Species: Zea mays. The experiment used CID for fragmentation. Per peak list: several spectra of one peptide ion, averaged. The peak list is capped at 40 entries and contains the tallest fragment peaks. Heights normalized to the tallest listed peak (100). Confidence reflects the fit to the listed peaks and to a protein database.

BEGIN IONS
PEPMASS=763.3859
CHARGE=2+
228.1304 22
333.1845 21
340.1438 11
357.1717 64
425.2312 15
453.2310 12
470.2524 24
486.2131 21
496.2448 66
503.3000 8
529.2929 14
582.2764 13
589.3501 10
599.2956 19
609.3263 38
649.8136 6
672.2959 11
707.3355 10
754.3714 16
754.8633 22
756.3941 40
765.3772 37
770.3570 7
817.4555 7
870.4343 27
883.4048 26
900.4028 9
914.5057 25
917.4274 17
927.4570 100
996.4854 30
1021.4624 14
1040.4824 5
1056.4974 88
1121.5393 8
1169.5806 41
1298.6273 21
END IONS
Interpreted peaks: {"333.1845": "y(3)", "496.2448": "y(4)", "609.3263": "y(5)", "756.3941": "y(6)", "870.4343": "y(7)", "927.4570": "y(8)", "1056.4974": "y(9)", "1169.5806": "y(10)", "1298.6273": "y(11)", "649.8136": "y(11)^2", "228.1304": "b(2)", "357.1717": "b(3)", "470.2524": "b(4)", "599.2956": "b(5)", "770.3570": "b(7)", "917.4274": "b(8)", "340.1438": "b(3)-NH3", "453.2310": "b(4)-NH3", "900.4028": "b(8)-NH3", "754.3714": "p-H2O^2", "754.8633": "p-NH3^2", "486.2131": "int(NELE)"}
Leading candidate: INELEGNFIYASR
Confidence: firm
Modifications: none
Bonds covered: 9 of 12
Order taken from the database: I1-N2, A11-R13